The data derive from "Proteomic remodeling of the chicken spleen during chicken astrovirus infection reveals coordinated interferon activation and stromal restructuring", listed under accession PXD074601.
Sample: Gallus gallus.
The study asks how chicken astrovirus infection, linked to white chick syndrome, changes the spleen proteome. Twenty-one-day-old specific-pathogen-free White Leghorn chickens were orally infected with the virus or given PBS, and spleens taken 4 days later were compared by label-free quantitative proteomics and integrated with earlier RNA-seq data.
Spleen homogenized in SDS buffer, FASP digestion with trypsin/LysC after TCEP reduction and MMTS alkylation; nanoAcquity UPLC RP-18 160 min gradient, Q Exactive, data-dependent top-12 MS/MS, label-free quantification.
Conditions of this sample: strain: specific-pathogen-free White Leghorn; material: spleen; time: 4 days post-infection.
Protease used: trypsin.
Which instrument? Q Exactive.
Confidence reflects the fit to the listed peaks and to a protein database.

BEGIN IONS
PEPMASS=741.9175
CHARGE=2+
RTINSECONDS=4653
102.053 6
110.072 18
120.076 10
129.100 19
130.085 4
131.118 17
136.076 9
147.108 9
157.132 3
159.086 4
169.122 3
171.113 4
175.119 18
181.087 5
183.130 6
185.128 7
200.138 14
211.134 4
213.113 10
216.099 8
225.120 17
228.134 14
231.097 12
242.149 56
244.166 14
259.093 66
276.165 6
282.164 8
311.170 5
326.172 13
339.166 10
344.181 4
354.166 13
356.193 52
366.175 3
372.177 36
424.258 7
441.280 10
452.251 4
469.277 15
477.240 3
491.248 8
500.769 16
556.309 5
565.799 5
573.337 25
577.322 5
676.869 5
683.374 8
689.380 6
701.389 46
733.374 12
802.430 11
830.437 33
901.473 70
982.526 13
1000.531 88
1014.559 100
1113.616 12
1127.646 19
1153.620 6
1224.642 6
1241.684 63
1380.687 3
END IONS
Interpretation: IQNILAEQPTVTR, probability 99%
Calculated mass: 1481.8202 Da; Matched intensity: 53%; Backbone bonds with an ion: 9 of 12; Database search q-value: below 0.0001; Observed mass: 1481.820 Da; Order not shown by the fragments: I1-Q2, P9-V11
Explained peaks:
* 175.119 = y1
* 276.165 = y2
* 573.337 = y5
* 701.389 = y6
* 830.437 = y7
* 901.473 = y8
* 1014.559 = y9
* 1127.646 = y10
* 1241.684 = y11
* 242.149 = b2
* 356.193 = b3
* 469.277 = b4
* 556.309 = y5-NH3
* 676.869 = y12-NH3++
* 225.120 = b2-NH3
* 339.166 = b3-NH3
* 452.251 = b4-NH3
* 441.280 = a4
* 185.128 = internal LA
* 200.138 = internal NI-CO
* 228.134 = internal NI
Likely interfering peptide: EEILPTTPISEQK/2 at m/z 742.89, with b2 259.093, b3 372.177, y4 491.248, y7 802.430, y9 1000.531, y10 1113.616